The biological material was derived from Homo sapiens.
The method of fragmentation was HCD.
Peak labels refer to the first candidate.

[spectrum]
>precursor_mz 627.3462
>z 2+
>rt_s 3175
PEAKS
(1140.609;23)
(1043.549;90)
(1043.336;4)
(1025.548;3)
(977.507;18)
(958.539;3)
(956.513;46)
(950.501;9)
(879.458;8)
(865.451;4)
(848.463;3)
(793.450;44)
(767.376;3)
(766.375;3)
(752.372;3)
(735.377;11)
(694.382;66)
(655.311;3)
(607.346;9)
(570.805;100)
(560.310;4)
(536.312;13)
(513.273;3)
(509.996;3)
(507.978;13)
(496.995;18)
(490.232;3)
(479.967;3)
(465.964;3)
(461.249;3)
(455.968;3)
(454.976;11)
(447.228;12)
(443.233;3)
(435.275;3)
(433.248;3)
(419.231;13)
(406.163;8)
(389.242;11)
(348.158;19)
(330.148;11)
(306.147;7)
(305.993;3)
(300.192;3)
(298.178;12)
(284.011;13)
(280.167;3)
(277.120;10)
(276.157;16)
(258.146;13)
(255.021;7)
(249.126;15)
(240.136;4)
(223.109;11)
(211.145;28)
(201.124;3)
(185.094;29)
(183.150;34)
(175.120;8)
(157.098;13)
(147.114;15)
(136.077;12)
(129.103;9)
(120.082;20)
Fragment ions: 147.114 y1 +K, 276.157 y2 +E, 389.242 y3 +I, 536.312 y4 +F, 607.346 y5 +A, 694.382 y6 +S, 793.450 y7 +V, 956.513 y8 +Y, 1043.549 y9 +S, 1140.609 y10 +P, 570.805 y10 2+, 211.145 b2 +LP, 298.178 b3 +S, 560.310 b5 +YV, 865.451 b8 +SAF, 129.103 y1-H2O, 258.146 y2-H2O, 513.273 y9-H2O 2+, 280.167 b3-H2O, 443.233 b4-H2O, 183.150 a2, 157.098 internal-PS-CO, 185.094 internal-PS, 306.147 internal-SAF, 330.148 internal-PSY-H2O, 348.158 internal-PSY, 419.231 internal-SAFI, 447.228 internal-PSYV, 120.082 Imm-F, 136.077 Imm-Y
Peptide call: LPSYVSAFIEK
Assignment confidence: very high, 99%
Modified residues: none; Matched intensity: 75%; Species: Homo sapiens; Order not fixed by the main ion series: none